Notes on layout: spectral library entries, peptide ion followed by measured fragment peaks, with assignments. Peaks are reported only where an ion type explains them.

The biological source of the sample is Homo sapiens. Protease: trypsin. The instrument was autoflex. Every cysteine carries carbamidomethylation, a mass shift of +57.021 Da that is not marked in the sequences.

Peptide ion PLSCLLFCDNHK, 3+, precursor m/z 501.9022
211.141	5	b2
381.186	7	y3-NH3
410.668	4	y6^2
430.211	11	a4
458.205	50	b4
495.232	5	y4-H2O
513.248	15	y4
527.163	14	int CDNH
571.290	33	b5
656.240	15	y5-NH3
673.271	57	y5
684.369	6	b6
695.325	4	y11-NH3^2
703.833	5	y11^2
802.322	7	y6-H2O
803.313	24	y6-NH3
820.339	100	y6
831.450	5	b7
933.423	25	y7
How sure: very strong, 99%